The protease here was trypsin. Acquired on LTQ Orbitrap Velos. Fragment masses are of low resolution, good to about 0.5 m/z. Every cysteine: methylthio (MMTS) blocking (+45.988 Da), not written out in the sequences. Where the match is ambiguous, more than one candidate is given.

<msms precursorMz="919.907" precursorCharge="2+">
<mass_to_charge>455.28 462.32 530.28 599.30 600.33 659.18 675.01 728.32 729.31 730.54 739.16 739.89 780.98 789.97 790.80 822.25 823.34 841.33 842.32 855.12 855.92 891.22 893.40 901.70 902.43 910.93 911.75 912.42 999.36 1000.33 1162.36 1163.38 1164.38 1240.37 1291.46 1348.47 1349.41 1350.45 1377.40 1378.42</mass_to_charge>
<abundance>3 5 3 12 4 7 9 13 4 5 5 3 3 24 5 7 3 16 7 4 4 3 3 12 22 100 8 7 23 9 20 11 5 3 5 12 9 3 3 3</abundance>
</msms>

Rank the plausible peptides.
EMTEGEYSALEHESVK
Match confidence: near certain

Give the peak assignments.
462.32 y4
599.30 y5
728.32 y6
841.33 y7
912.42 y8
999.36 y9
1162.36 y10
1291.46 y11
1348.47 y12
675.01 y12^2
739.16 y13^2
789.97 y14^2
1240.37 b11
1377.40 b12
530.28 b5-H2O
659.18 b6-H2O
822.25 b7-H2O
910.93 prec-H2O^2
600.33 y5 M+1
729.31 y6 M+1
842.32 y7 M+1
1000.33 y9 M+1
1163.38 y10 M+1
1349.41 y12 M+1
1378.42 b12 M+1

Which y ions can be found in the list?
y4, y5, y6, y7, y8, y9, y10, y11, y12, y13 and y14.

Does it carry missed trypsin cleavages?
None.